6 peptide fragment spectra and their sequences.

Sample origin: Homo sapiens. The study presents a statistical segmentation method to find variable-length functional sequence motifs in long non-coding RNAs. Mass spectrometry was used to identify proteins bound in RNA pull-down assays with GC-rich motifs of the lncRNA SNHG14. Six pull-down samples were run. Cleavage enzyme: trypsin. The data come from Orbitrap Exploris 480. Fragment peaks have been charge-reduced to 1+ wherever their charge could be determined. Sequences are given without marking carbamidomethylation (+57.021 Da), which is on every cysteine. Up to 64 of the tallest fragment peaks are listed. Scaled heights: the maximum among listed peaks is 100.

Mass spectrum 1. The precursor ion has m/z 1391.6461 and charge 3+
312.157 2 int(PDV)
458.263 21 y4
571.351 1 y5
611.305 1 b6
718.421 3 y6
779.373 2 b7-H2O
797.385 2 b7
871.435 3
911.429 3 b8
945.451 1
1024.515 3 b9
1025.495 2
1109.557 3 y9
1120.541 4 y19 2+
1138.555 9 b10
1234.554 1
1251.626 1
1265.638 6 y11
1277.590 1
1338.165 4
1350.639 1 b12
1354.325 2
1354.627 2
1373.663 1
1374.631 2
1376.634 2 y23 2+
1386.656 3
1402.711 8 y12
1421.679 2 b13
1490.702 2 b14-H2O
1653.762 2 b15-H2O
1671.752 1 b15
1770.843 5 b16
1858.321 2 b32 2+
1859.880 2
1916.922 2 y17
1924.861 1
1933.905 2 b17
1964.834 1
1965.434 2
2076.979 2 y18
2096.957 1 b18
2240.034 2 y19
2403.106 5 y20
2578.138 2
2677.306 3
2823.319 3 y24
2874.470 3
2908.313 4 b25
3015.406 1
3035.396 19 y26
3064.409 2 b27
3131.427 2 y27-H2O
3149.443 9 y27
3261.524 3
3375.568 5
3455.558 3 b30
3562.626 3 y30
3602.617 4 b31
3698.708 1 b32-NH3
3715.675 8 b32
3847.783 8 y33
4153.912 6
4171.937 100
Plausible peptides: {"IPDPSTWNLNPDASYVYYCANETVHGVEFDFIPDVK": "98%"}

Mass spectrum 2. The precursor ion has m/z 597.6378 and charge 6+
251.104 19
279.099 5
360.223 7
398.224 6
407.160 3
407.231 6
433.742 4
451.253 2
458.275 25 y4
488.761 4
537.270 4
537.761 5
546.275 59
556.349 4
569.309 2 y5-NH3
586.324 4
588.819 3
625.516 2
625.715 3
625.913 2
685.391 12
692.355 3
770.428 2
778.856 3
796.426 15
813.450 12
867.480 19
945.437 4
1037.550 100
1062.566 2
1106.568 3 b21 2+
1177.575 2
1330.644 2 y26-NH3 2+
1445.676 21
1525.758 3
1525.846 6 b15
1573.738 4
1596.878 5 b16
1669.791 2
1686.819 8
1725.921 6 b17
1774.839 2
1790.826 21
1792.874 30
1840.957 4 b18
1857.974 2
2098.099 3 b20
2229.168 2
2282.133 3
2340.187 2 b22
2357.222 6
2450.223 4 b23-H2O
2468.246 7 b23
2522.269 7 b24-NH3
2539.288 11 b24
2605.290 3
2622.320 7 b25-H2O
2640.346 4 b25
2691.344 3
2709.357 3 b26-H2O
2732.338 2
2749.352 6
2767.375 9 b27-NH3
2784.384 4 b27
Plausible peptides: {"SRGPPRPRPAPAVGEAEDKENQQATSGPNQPSVR": "90%"}

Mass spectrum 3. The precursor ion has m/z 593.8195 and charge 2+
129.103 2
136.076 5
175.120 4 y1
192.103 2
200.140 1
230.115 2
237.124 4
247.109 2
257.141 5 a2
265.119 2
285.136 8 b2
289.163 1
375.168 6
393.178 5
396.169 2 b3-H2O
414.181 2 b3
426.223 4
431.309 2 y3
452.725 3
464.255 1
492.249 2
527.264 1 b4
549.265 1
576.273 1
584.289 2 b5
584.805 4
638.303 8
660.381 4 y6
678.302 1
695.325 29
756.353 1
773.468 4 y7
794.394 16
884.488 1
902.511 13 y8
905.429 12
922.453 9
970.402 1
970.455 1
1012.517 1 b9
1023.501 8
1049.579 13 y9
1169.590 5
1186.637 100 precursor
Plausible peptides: {"HFELGGDKKR": "99%"}

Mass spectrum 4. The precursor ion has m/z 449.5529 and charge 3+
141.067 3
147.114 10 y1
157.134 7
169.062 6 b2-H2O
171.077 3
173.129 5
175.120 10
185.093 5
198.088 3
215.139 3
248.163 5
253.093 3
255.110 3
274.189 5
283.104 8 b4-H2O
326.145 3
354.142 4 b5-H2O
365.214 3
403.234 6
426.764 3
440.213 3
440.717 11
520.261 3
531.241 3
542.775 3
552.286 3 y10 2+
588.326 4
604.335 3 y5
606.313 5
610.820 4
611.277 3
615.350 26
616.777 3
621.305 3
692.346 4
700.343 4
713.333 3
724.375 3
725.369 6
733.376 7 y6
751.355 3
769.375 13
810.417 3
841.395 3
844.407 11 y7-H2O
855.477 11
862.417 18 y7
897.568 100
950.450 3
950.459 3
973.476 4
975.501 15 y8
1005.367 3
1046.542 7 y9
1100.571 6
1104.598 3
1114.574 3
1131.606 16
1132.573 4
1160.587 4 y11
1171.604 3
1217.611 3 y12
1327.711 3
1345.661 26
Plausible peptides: {"EGGGAIEEEAKEK": "99%"}

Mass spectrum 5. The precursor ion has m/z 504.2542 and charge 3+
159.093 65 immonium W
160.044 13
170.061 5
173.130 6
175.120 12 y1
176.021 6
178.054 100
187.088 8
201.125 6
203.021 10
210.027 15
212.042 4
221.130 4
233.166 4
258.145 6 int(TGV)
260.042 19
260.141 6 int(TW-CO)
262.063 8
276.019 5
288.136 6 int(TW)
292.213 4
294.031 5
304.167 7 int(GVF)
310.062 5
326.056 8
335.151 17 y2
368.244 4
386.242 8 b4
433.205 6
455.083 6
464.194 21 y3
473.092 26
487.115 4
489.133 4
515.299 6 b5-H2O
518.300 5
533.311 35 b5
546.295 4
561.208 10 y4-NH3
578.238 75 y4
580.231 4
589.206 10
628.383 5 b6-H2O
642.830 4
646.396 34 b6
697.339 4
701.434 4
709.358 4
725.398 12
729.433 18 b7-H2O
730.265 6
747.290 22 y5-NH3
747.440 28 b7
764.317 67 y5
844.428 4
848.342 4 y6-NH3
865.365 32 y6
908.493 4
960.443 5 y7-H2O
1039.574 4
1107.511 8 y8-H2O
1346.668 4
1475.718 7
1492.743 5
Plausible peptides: {"KTGVFLTWNECR": "99%"}

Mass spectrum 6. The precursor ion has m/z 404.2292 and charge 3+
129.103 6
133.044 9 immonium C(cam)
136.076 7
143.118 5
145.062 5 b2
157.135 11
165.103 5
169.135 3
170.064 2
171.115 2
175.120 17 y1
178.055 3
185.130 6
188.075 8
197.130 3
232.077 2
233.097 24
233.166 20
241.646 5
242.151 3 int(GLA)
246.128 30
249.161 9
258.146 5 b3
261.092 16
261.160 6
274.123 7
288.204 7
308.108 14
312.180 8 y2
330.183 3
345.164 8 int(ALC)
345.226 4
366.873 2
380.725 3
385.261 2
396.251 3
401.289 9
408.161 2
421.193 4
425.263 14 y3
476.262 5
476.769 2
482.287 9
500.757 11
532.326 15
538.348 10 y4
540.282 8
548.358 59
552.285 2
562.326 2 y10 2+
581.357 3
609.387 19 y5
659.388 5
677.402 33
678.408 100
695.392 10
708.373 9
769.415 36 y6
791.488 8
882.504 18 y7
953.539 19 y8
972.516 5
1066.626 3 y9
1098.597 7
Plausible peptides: {"SGLALCAIIHR": "99%"}